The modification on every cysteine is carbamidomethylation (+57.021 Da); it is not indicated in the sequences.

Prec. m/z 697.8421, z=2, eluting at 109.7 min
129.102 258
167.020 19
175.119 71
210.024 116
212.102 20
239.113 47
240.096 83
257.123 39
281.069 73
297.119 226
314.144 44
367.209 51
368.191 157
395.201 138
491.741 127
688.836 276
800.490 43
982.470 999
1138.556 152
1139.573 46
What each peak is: [(175.119, "y1"), (982.470, "y8"), (491.741, "y8(2+)"), (1138.556, "y10"), (257.123, "b2"), (314.144, "b3"), (239.113, "b2-H2O"), (240.096, "b2-NH3"), (297.119, "b3-NH3"), (395.201, "b4-H2O"), (688.836, "p-H2O(2+)"), (212.102, "internal PN"), (368.191, "internal GVPN")]
Call: QQGVPNYFGTQR
How sure: 0.90
Other candidates: none
Monoisotopic mass: 1393.6739 Da
Taxon: Pseudomonas putida
Residues the ladder does not order: P5-Q11

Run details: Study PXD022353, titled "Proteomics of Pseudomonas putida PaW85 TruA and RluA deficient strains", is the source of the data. The sample was obtained from Pseudomonas putida KT2440. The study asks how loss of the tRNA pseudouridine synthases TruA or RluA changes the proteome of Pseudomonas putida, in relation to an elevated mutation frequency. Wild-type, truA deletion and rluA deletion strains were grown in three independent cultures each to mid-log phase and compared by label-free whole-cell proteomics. Sample details: strain: PaW85 (KT2440 isogenic); material: whole cells; genotype: rluA deletion; medium: M9 glucose + casamino acids; time: mid-log phase. For digestion, trypsin was used. Acquired on LTQ Orbitrap XL.